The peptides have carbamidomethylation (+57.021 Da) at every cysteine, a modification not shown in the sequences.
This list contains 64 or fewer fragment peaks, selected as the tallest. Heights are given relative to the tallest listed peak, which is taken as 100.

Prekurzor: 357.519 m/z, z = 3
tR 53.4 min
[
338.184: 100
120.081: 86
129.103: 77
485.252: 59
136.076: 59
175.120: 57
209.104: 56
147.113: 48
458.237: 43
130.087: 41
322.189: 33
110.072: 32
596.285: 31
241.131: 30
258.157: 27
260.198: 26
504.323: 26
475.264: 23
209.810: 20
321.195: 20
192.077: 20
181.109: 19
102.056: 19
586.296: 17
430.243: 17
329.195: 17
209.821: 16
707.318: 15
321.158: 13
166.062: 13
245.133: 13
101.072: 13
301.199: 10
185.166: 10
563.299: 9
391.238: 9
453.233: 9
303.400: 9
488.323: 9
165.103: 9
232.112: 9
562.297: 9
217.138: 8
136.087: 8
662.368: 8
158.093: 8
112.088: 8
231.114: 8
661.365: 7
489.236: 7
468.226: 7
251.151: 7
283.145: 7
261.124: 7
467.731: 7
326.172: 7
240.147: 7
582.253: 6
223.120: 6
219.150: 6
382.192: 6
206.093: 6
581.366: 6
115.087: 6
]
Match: TRAEQFYR
Probability: 0.99
Modifications: none
Organism: Drosophila melanogaster
Measured neutral mass: 1069.535 Da
Labelled peaks: {"101.072": "immonium Q", "102.056": "immonium E", "112.088": "immonium R-NH3", "120.081": "immonium F", "136.076": "immonium Y", "158.093": "y1-NH3", "165.103": "b3^2+", "175.120": "y1", "240.147": "b2-H2O", "241.131": "b2-NH3", "258.157": "b2", "301.199": "a3", "321.158": "y2-NH3", "329.195": "b3", "338.184": "y2", "430.243": "a4", "458.237": "b4", "468.226": "y3-NH3", "485.252": "y3", "586.296": "b5", "596.285": "y4-NH3"}

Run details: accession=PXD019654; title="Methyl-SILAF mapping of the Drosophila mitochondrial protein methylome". The analysed material came from Drosophila melanogaster. Digest: trypsin. Precursors were fragmented using HCD.